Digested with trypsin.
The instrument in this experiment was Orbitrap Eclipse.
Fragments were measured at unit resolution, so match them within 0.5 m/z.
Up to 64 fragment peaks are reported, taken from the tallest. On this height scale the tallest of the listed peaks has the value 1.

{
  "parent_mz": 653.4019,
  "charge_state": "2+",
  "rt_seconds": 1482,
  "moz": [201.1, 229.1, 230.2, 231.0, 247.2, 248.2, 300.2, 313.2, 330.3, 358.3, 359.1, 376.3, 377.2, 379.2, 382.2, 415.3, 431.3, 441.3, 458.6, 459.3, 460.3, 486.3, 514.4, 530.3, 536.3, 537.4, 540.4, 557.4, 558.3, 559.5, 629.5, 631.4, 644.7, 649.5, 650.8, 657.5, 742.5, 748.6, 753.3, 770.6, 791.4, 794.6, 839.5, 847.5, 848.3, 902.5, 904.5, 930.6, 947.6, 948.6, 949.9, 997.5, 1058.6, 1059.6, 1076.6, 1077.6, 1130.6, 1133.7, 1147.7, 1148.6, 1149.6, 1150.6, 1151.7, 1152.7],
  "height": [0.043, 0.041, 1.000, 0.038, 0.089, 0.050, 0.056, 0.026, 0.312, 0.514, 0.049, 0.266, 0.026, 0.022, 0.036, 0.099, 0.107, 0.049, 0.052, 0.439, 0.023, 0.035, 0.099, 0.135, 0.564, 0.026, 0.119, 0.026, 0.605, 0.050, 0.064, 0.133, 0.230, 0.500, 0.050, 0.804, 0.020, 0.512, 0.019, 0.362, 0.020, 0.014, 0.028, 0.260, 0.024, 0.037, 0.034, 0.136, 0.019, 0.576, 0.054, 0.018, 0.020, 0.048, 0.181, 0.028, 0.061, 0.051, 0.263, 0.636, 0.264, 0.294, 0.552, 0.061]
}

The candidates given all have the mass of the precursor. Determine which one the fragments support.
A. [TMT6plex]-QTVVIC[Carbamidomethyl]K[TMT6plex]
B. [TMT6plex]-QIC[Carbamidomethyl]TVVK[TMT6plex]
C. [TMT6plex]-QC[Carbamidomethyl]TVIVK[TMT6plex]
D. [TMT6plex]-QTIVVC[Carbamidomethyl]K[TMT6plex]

It is A, [TMT6plex]-QTVVIC[Carbamidomethyl]K[TMT6plex]. b and y ions matched: 12 for A, 5 for B, 4 for C and 8 for D.

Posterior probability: 99%
Labelled peaks: 657.5 is b4, 558.3 is b3, 948.6 is y6, 536.3 is y2, 358.3 is b1, 748.6 is y4, 649.5 is y3, 459.3 is b2, 770.6 is b5, 330.3 is a1, 376.3 is y1, 847.5 is y5, 644.7 is p-H2O^2+, 930.6 is b6, 530.3 is a3, 631.4 is y3-H2O, 540.4 is b3-H2O, 431.3 is a2, 629.5 is a4, 559.5 is b3 isotope, 441.3 is b2-H2O, 359.1 is b1 isotope, 902.5 is a6, 377.2 is y1 isotope, 537.4 is y2 isotope, 848.3 is y5 isotope, 460.3 is b2 isotope, 742.5 is a5